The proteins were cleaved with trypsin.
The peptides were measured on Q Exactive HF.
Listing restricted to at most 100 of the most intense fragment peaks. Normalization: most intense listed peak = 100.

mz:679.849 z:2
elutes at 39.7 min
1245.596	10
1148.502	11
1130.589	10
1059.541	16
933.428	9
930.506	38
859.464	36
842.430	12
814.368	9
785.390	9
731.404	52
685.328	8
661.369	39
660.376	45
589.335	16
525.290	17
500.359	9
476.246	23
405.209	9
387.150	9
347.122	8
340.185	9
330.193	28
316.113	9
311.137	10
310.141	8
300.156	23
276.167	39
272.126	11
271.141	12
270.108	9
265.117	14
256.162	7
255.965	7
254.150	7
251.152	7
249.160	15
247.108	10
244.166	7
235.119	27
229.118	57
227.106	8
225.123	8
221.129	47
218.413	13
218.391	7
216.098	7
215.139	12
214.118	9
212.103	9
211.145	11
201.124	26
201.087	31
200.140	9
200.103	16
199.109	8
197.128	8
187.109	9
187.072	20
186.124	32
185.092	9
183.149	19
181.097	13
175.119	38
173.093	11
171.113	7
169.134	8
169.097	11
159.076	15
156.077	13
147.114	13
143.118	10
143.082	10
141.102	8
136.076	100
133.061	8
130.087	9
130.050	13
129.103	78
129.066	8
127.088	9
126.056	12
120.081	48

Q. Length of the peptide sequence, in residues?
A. Number of residues: 13.

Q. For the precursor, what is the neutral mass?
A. 1357.683 Da, obtained as 2 × (m/z − 1.00728).

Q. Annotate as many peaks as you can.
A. 175.12 y1 | 201.12 a2 | 229.12 b2 | 271.14 AQA internal | 272.13 AEA internal | 276.17 y2 | 300.16 b3 | 316.11 DAE internal | 387.15 DAEA internal | 405.21 y3 | 476.25 y4 | 589.34 y5 | 660.38 y6 | 731.40 y7 | 842.43 y8-NH3 | 859.46 y8 | 930.51 y9 | 1059.54 y10 | 1130.59 y11 | 1245.60 y12

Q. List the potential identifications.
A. LDAEAQAAIAETR, probability 0.99

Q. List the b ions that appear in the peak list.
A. b2 and b3.